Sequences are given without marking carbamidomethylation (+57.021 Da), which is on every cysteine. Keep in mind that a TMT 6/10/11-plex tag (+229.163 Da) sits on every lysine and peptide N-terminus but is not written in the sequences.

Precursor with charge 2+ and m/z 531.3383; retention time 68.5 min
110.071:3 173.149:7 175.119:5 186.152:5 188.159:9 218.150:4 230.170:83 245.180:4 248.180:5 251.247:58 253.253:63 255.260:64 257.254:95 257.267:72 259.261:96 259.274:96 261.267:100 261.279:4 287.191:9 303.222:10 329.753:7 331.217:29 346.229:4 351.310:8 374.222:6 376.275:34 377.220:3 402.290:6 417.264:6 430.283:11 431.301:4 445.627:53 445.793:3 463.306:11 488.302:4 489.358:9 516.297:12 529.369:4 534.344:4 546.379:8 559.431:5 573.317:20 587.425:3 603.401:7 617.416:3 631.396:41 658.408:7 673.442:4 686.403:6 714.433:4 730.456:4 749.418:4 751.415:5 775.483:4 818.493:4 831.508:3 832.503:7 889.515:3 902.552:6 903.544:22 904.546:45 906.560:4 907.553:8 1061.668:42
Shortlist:
#1 GSAAGIK | strong, 90%
Modified residues: only the fixed ones
Molecular formula: C41[13C]8H86N10[15N]2O13
Monoisotopic mass: 1060.6646 Da
Backbone bonds with an ion: 6 of 6
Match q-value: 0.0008
Precursor neutral mass: 1060.662 Da
Residues the ladder does not order: none
Fragment ions: intact tag (230.170); parent (1061.668); y1 (376.275); b5 (573.317); b4 (516.297); y2 (489.358); b1 (287.191); y3 (546.379); a6 (658.408); b2 (374.222); b6 (686.403); a3 (417.264); y6 (775.483); a4 (488.302); a2 (346.229); y4 (617.416)

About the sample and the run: The sample was sourced from Mytilus galloprovincialis. Sample details: material: oocytes; multiplexed conditions: seawater control, DMSO 1.5 M, ethylene glycol 1.5 M, each cryoprotectant with flash freezing or monitored slow freezing; fraction: 5. Protein cleavage by trypsin. Instrument for these spectra: LTQ Orbitrap Elite.